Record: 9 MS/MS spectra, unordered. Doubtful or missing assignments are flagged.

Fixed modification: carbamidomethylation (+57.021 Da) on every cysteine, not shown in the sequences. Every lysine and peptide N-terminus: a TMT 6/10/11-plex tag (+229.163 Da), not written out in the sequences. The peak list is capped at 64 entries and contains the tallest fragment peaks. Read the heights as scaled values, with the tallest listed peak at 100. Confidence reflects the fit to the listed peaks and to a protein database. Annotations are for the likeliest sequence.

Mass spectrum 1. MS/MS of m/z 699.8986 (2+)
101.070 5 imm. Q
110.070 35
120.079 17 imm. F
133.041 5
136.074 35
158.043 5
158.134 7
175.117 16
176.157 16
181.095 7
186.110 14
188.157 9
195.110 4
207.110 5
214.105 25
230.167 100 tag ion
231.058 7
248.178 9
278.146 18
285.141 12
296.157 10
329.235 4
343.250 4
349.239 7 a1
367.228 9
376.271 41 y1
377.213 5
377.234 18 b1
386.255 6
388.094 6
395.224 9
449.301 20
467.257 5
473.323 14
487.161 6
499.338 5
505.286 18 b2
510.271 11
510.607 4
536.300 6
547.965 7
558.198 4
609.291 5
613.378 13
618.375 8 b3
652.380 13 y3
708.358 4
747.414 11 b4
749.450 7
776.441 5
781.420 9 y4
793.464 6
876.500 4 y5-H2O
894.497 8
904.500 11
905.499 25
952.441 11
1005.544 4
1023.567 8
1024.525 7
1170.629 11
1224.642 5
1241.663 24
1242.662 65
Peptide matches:
- FQIEFEK (0.85)

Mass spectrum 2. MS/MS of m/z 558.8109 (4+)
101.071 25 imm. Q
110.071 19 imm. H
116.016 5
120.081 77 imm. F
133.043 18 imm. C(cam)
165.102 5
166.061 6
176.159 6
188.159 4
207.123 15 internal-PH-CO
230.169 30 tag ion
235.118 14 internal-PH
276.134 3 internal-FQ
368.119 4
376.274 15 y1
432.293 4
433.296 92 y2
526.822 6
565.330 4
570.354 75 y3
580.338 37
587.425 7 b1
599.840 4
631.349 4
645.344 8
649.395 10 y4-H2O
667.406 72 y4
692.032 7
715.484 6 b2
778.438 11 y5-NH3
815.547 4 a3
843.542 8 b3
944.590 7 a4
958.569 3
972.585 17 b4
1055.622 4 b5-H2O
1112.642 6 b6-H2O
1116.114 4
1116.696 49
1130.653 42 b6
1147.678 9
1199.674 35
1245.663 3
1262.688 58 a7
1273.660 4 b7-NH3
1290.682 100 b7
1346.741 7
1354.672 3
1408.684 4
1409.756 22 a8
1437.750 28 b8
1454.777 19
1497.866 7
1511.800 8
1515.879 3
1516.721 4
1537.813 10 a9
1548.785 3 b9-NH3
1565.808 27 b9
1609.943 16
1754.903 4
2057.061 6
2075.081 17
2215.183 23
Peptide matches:
- KQQETGCFQPHGK (0.99)

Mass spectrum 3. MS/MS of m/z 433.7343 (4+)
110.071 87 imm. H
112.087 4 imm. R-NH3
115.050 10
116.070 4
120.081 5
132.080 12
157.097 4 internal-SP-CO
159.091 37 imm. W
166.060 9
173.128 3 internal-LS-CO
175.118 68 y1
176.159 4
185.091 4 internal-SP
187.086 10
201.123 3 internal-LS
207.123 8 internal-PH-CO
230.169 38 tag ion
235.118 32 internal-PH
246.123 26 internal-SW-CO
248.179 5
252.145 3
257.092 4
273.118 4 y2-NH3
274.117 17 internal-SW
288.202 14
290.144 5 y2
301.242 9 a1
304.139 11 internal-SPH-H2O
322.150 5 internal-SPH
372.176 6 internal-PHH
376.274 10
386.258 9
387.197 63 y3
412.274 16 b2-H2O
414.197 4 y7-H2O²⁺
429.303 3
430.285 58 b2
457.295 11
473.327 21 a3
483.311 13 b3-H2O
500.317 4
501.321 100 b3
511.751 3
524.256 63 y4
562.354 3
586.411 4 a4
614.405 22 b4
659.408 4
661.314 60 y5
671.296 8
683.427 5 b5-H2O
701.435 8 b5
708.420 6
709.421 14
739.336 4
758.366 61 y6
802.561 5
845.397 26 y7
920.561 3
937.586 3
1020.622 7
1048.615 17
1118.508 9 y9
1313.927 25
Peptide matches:
- VTALSWSPHHPDR (0.99)

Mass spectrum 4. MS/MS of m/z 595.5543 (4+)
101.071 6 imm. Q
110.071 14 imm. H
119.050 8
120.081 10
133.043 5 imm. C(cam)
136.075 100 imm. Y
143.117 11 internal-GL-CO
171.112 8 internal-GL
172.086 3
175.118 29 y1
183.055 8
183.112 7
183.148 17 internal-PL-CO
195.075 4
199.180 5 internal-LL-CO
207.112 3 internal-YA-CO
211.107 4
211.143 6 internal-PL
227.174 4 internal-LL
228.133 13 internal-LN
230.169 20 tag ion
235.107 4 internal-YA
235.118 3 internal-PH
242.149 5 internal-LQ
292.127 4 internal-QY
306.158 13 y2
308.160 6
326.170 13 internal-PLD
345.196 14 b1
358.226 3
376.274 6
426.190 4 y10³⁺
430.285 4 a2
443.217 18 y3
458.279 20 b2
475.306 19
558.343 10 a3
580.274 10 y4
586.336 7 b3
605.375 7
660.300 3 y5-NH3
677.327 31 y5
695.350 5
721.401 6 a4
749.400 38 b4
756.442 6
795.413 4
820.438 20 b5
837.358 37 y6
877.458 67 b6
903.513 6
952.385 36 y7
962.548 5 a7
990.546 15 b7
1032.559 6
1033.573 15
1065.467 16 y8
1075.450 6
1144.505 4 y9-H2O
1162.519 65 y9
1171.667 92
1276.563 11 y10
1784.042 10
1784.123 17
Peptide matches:
- DLQYAGLLNPLDCPHHMR (0.99)

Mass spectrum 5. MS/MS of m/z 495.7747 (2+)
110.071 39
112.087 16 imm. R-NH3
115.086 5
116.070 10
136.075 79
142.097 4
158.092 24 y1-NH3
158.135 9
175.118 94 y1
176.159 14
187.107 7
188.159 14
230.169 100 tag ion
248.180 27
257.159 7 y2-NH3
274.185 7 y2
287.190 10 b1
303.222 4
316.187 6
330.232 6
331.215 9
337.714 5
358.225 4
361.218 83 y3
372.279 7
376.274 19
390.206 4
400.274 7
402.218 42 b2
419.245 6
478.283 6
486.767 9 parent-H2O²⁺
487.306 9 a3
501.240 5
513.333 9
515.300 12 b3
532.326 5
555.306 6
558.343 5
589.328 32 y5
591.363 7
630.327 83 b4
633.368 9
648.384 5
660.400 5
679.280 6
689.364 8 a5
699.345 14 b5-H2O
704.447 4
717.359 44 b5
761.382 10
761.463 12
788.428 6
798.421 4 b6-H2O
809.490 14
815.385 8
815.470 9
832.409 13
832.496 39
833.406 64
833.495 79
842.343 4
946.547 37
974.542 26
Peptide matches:
- GDIDSVR (0.85)

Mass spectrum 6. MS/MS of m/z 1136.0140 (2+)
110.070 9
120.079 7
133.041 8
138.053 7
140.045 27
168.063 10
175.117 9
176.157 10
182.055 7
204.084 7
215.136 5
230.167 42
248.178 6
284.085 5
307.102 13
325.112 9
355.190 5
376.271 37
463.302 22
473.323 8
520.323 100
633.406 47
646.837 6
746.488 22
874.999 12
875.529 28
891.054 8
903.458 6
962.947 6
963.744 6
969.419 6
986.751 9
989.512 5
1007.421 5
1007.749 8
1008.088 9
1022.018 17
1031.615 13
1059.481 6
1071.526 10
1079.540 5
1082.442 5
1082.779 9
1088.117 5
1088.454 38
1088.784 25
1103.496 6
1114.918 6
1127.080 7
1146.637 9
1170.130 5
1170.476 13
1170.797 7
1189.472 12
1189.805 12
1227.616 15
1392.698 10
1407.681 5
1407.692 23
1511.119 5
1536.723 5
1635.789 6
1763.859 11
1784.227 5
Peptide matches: no reliable match

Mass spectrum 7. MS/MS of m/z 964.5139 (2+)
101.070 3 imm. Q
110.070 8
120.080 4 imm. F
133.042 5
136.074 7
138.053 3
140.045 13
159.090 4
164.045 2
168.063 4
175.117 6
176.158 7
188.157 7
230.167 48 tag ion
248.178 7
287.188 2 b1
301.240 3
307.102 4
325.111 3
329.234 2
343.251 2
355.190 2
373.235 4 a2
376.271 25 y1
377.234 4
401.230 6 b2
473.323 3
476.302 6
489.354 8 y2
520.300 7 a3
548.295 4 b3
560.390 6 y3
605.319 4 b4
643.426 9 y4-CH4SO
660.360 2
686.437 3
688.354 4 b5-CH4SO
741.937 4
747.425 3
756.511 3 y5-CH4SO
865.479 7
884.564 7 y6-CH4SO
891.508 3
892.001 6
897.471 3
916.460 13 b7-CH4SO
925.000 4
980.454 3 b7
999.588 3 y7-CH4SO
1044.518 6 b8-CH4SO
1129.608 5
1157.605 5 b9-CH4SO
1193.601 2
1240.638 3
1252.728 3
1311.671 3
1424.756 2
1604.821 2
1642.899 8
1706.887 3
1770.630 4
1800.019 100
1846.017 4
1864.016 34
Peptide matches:
- GNFGM(+15.99)LDQIM(+15.99)ALK (0.75)

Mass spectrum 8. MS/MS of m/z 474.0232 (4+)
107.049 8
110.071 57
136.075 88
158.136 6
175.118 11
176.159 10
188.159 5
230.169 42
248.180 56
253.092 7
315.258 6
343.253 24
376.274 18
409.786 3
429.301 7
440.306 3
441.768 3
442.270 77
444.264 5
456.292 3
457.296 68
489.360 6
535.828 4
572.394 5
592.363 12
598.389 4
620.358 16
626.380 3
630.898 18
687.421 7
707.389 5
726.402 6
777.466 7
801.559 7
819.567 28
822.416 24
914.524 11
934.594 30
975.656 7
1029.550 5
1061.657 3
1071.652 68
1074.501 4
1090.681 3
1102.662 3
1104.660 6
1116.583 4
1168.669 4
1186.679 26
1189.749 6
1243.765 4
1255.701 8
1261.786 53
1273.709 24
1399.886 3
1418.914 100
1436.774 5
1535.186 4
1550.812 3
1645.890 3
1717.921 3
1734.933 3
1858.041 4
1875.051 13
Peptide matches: no reliable match

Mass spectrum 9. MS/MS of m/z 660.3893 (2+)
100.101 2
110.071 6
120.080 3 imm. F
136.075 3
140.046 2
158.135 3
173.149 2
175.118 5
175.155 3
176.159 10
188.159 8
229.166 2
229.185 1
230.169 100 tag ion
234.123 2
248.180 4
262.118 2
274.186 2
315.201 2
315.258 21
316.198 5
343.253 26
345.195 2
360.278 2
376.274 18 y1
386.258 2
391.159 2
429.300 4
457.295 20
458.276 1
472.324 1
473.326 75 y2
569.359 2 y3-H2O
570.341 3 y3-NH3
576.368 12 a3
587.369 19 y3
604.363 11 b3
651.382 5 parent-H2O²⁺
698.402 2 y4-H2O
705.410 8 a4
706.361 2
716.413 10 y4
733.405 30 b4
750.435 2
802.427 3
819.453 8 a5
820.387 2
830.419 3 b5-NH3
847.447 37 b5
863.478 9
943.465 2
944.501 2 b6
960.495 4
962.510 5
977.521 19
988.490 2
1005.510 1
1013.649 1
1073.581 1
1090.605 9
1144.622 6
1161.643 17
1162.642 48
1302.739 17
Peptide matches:
- FNIENPK (0.35)

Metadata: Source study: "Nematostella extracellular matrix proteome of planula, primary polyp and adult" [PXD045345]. Species sampled: Nematostella vectensis. The digest was prepared with trypsin. Source instrument: Q Exactive.